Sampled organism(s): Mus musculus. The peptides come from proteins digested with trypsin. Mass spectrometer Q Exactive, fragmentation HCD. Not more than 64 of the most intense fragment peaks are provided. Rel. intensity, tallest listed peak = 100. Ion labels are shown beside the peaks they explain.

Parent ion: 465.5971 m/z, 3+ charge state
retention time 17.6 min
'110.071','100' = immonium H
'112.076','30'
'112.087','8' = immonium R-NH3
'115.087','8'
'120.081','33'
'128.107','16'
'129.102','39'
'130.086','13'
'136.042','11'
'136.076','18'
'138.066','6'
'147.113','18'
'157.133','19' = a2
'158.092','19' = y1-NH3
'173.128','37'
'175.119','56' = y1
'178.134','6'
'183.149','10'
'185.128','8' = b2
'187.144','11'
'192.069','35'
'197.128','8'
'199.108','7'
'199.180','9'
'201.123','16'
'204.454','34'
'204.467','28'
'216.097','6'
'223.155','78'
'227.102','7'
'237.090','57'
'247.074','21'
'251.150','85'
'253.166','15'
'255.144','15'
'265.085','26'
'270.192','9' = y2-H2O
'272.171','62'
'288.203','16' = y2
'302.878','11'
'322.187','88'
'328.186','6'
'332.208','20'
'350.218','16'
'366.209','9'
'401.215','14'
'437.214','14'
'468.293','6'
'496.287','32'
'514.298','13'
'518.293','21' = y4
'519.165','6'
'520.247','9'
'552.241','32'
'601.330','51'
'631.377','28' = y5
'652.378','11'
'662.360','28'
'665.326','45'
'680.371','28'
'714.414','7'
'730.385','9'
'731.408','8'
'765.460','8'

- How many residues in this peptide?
  Number of residues: 12.

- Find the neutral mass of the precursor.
  The expression (m/z − 1.00728) × 3 evaluates to 1393.769 Da.

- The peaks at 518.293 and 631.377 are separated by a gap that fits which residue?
  The residue mass of leucine or isoleucine (L/I) is 113.084, which matches the gap of 113.084.

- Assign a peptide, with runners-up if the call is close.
  ALQHNTVLTELR (almost certain, 99%)

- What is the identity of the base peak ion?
  Assignment for m/z 110.071: immonium H, i.e. the immonium ion of histidine.

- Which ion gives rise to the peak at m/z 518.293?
  m/z 518.293 is y4: the last 4 residues (TELR), charge 1+.

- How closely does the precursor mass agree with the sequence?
  Theoretical m/z = 465.5965, thus error = +1.2 ppm.